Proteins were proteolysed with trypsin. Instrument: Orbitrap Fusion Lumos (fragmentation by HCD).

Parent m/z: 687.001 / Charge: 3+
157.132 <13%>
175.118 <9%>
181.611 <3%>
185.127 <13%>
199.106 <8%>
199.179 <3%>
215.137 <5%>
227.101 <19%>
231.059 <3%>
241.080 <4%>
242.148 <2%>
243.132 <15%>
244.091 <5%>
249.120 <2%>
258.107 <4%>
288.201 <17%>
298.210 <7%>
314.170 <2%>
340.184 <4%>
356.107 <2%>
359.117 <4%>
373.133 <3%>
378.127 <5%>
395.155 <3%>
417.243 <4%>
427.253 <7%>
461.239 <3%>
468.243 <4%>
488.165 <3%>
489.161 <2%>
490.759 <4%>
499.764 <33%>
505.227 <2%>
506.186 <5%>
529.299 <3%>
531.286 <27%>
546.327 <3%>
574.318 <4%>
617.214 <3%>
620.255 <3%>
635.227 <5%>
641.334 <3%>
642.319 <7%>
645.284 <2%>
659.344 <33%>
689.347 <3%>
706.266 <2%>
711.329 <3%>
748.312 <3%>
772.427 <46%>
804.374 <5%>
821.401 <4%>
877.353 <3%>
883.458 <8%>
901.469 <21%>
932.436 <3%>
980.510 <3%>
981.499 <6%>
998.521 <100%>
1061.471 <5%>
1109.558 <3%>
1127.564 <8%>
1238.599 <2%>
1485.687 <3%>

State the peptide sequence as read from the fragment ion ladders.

The precursor at m/z 687.001, charge 3+, has a neutral mass of 2057.981 Da.

We read the y series from the C-terminus, starting from water plus a proton (19.018):
y1 175.118: +156.100 = R
y2 288.201: +113.083 = L/I
y3 417.243: +129.042 = E
y4 531.286: +114.043 = N
y5 659.344: +128.058 = Q
y6 772.427: +113.083 = L/I
y7 901.469: +129.042 = possibly E
y8 998.521: +97.052 = P
y9 1127.564: +129.043 = E
From the last y ion to the whole peptide (MH+): 931.42 = a stretch of undetermined residues

Starting from a proton (1.007), the b series reads from the N-terminus:
b2 185.127: +184.120 = perhaps A + L/I (order unknown)
b3 298.210: +113.083 = L/I
b4 427.253: +129.043 = E
b5 574.318: +147.065 = F
b6 689.347: +115.029 = D
b7 804.374: +115.027 = D
b8 932.436: +128.062 = Q
b9 1061.471: +129.035 = E

Combined: <gap 184.120>LEFDDQEP<gap 129.042>LQNELR. These steps give only the mass of each gap. I and L are not distinguished.

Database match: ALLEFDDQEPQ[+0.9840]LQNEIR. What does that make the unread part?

The gap of 184.120 is AL, calculated 184.121.
The gap of 129.042 is Q[+0.9840], calculated 129.043.
The whole peptide comes to 2057.991 Da, against 2057.981 measured.

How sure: 0.99
Fragment assignments:
* 157.13 = a2
* 175.12 = y1
* 185.13 = b2
* 199.11 = int. EP-28
* 215.14 = int. LE-28
* 227.10 = int. EP
* 231.06 = int. DD
* 242.15 = int. LQ
* 243.13 = int. LE
* 244.09 = int. DQ
* 258.11 = int. QE
* 288.20 = y2
* 298.21 = b3
* 340.18 = int. PQ[+0.9840]L
* 359.12 = int. DDQ
* 373.13 = int. DQE
* 378.13 = int. FDD
* 417.24 = y3
* 427.25 = b4
* 468.24 = int. PQ[+0.9840]LQ
* 490.76 = y8-18^2
* 499.76 = y8^2
* 505.23 = int. LEFD
* 506.19 = int. FDDQ
* 531.29 = y4
* 546.33 = a5
* 574.32 = b5
* 641.33 = y5-18
* 642.32 = y5-17
* 659.34 = y5
* 689.35 = b6
* 711.33 = int. PQ[+0.9840]LQNE
* 772.43 = y6
* 804.37 = b7
* 883.46 = y7-18
* 901.47 = y7
* 932.44 = b8
* 980.51 = y8-18
* 981.50 = y8-17
* 998.52 = y8
* 1061.47 = b9
* 1109.56 = y9-18
* 1127.56 = y9
* 1238.60 = y10-17